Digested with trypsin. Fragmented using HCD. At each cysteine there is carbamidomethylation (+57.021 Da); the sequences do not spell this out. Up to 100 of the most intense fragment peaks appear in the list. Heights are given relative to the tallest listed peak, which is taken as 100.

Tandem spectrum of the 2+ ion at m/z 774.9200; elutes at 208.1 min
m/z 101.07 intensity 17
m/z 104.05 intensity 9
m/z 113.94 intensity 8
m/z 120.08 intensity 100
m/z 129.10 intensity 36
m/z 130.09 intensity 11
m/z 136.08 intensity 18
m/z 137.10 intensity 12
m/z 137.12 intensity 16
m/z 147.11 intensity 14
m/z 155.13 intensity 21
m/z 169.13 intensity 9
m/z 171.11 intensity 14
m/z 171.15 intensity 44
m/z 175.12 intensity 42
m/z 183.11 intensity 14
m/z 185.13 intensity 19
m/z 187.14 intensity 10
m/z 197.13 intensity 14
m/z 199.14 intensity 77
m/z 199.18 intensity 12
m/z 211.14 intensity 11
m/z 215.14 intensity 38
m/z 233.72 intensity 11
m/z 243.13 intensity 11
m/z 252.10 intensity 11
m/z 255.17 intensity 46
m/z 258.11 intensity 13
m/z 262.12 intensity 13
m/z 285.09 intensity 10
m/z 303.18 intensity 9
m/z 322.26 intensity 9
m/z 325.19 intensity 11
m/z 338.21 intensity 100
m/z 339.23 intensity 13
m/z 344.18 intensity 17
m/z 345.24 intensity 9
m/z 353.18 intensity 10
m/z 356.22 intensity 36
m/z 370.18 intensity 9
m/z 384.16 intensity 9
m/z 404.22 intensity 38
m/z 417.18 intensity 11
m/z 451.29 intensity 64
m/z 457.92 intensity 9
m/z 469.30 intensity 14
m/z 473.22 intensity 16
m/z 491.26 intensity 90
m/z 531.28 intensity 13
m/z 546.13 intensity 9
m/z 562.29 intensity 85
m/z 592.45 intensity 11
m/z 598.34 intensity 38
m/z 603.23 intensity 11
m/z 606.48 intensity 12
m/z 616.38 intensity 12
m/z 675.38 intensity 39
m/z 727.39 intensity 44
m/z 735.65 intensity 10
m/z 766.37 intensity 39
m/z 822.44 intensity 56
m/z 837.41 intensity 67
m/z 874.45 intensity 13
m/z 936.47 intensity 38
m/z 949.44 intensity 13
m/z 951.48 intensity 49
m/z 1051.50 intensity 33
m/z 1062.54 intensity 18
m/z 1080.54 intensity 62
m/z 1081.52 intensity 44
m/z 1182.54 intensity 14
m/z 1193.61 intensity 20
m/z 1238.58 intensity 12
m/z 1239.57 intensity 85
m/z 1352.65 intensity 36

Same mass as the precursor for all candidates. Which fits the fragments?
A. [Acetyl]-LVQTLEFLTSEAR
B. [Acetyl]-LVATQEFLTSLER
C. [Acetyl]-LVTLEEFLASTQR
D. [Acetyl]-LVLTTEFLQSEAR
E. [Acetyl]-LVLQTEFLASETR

C

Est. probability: 0.99
Assigned peaks: 101.07 (immonium Q); 120.08 (immonium F); 175.12 (y1); 185.13 (int(LA)); 187.14 (int(TL-CO)); 197.13 (int(TL-H2O)); 215.14 (int(TL)); 243.13 (int(LE)); 255.17 (b2); 303.18 (y2); 338.21 (b3-H2O); 344.18 (int(TLE)); 356.22 (b3); 404.22 (y3); 451.29 (b4-H2O); 469.30 (b4); 473.22 (int(TLEE)); 491.26 (y4); 562.29 (y5); 598.34 (b5); 675.38 (y6); 727.39 (b6); 822.44 (y7); 874.45 (b7); 951.48 (y8); 1080.54 (y9); 1193.61 (y10)